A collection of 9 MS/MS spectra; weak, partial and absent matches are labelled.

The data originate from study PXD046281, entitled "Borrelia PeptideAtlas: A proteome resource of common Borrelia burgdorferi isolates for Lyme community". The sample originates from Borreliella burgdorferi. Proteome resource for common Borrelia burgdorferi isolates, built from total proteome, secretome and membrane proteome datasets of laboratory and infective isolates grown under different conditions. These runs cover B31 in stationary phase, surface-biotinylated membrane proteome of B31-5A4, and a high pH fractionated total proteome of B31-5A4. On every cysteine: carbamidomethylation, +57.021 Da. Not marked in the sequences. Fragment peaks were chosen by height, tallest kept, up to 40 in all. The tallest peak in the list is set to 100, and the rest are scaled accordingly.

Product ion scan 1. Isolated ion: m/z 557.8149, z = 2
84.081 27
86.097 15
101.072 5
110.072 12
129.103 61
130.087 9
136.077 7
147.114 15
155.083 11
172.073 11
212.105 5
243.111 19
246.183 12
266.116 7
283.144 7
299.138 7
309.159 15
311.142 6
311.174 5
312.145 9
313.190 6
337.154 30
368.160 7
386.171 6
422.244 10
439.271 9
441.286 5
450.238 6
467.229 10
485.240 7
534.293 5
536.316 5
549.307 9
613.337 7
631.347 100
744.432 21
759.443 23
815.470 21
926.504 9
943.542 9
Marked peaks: nothing assigned
Sequence: not identified

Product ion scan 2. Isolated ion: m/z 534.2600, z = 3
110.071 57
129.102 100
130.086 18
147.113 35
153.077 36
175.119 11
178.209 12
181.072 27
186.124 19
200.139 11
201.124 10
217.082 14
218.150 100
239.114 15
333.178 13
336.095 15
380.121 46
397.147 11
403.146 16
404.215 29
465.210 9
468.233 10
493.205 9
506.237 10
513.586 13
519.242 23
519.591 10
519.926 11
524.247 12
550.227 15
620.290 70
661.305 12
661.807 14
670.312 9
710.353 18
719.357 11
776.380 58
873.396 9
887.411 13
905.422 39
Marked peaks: 147.113 -> y1 +K, 218.150 -> y2 +A, 333.178 -> y3 +D, 404.215 -> y4 +A, 519.242 -> y5 +D, 620.290 -> y6 +T, 719.357 -> y7 +V, 776.380 -> y8 +G, 905.422 -> y9 +E, 710.353 -> y14^2, 129.102 -> y1-H2O, 130.086 -> y1-NH3, 200.139 -> y2-H2O, 201.124 -> y2-NH3, 887.411 -> y9-H2O, 186.124 -> internal GK, 217.082 -> internal TD, 403.146 -> internal TDAD, 110.071 -> imm H
Sequence: (+42.01)-HTDLGKEGVTDADAK as its M+2 isotope, good
Bonds covered: 10 of 14

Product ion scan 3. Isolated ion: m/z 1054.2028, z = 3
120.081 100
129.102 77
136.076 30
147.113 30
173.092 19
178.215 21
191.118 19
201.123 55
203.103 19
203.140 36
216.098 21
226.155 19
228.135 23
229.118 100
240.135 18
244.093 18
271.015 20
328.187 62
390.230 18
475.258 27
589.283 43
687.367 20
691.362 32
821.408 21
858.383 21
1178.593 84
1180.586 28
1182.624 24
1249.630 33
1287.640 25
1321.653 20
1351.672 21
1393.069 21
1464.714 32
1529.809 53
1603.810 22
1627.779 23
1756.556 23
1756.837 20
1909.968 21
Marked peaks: nothing assigned
Sequence: not identified

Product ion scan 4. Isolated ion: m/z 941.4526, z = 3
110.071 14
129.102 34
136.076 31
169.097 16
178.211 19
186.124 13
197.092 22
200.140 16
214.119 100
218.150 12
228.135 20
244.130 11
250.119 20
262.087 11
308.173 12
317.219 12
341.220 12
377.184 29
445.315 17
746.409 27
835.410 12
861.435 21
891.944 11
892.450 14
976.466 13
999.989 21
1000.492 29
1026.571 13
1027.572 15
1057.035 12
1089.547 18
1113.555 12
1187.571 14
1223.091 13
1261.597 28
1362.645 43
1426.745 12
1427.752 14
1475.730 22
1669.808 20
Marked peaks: 218.150 -> y2 +AK, 317.219 -> y3 +V, 445.315 -> y4 +K, 746.409 -> y7 +GED, 861.435 -> y8 +D, 976.466 -> y9 +D, 1089.547 -> y10 +L, 1261.597 -> y12 +GD, 1362.645 -> y13 +T, 1475.730 -> y14 +L, 1669.808 -> y16 +GH, 835.410 -> y16^2, 891.944 -> y17^2 +I, 999.989 -> y19^2 +TD, 1113.555 -> y21^2 +NI, 214.119 -> b2 +VN, 377.184 -> b3 +Y, 129.102 -> y1-H2O, 200.140 -> y2-H2O, 197.092 -> b2-NH3, 186.124 -> a2, 228.135 -> internal NI, 244.130 -> internal DK, 262.087 -> internal M(+15.99)N, 308.173 -> internal IGH, 110.071 -> imm H, 136.076 -> imm Y, 892.450 -> y17^2 13C, 1000.492 -> y19^2 13C
Sequence: VNYAM(+15.99)NITDIGHLTGDLDDGEDKVAK as its M+2 isotope, good or VNYAM(+15.99)N(+0.98)ITDIGHLTGDLDDGEDKVAK as its M+1 isotope, speculative
A deamidated peptide is hard to tell from a heavier isotope of the unmodified one.
Bonds covered: 16 of 25

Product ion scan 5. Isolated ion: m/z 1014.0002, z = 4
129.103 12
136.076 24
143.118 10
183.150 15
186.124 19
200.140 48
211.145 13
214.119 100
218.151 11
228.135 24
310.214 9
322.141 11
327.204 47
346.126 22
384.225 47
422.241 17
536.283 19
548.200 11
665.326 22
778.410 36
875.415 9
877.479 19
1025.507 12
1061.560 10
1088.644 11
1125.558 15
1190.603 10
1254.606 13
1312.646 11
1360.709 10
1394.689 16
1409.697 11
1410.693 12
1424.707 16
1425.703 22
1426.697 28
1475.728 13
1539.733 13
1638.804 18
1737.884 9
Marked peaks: nothing assigned
Sequence: unassigned

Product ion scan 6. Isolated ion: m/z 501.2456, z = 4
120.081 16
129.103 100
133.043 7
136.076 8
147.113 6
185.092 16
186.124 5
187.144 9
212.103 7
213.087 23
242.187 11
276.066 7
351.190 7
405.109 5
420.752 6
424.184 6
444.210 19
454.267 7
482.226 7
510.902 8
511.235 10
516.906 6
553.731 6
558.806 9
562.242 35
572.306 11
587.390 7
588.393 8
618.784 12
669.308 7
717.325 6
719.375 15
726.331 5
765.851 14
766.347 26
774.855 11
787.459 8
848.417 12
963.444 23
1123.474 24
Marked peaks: nothing assigned
Sequence: none found

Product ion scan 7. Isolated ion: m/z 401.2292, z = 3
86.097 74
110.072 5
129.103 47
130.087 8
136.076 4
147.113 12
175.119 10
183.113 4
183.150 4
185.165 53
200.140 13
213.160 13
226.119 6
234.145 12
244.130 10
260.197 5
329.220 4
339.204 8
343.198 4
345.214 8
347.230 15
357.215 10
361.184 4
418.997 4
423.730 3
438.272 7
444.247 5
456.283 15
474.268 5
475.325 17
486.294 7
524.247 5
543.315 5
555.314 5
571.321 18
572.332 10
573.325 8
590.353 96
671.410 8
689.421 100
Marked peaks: 175.119 -> y1 +R, 244.130 -> b2 +KN(+0.98), 343.198 -> b3 +V, 456.283 -> b4 +I, 357.215 -> b6^2 +EK, 226.119 -> b2-H2O, 438.272 -> b4-H2O, 86.097 -> imm L/I
Sequence: KN(+0.98)VIEKTDPR as its M+1 isotope, good
Bonds covered: 5 of 9

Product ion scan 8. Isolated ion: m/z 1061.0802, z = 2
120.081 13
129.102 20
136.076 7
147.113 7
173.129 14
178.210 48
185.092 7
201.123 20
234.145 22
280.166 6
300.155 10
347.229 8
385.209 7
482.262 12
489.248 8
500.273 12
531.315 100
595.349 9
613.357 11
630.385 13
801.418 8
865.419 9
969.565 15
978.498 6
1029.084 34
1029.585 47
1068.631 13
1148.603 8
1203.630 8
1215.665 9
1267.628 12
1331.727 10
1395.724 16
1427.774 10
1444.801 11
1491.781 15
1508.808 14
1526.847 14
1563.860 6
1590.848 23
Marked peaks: 147.113 -> y1 +K, 234.145 -> y2 +S, 347.229 -> y3 +I, 531.315 -> y5 +PS, 630.385 -> y6 +V, 1267.628 -> y11, 1395.724 -> y12 +K, 1508.808 -> y13 +L, 201.123 -> b2 +SI, 500.273 -> b5 +LEG, 613.357 -> b6 +L, 969.565 -> b9 +LKD, 1068.631 -> b10 +V, 1215.665 -> b11 +M(+15.99), 1491.781 -> b13 +FE, 1590.848 -> b14 +V, 129.102 -> y1-H2O, 1203.630 -> y11-CH4SO, 1331.727 -> y12-CH4SO, 1444.801 -> y13-CH4SO, 482.262 -> b5-H2O, 595.349 -> b6-H2O, 1427.774 -> b13-CH4SO, 1526.847 -> b14-CH4SO, 173.129 -> a2, 1029.084 -> prec-CH4SO^2, 185.092 -> internal PS, 300.155 -> internal LEG, 385.209 -> internal PSIS, 120.081 -> imm F, 1029.585 -> prec-CH4SO^2 13C
Sequence: SILEGLLKDVM(+15.99)FEVPSISK, firm
Bonds covered: 13 of 18

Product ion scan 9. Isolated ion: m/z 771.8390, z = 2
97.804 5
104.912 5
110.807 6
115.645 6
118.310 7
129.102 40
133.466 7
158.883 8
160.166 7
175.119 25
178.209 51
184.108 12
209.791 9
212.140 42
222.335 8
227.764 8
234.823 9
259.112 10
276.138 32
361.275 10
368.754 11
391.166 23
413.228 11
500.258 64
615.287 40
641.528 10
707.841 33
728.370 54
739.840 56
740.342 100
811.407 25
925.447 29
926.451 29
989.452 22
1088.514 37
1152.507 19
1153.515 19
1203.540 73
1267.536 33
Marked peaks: 175.119 -> y1 +R, 413.228 -> y3 +HT, 500.258 -> y4 +S, 615.287 -> y5 +D, 728.370 -> y6 +I, 989.452 -> y8 +NM(+15.99), 1152.507 -> y9 +Y, 276.138 -> b2 +M(+15.99)K, 391.166 -> b3 +D, 811.407 -> y7-CH4SO, 925.447 -> y8-CH4SO, 1088.514 -> y9-CH4SO, 1203.540 -> y10-CH4SO, 212.140 -> b2-CH4SO, 259.112 -> b2-NH3, 739.840 -> prec-CH4SO^2, 926.451 -> y8-CH4SO 13C, 1153.515 -> y9 13C
Sequence: M(+15.99)KDYNM(+15.99)IDSHTR, firm
Bonds covered: 8 of 11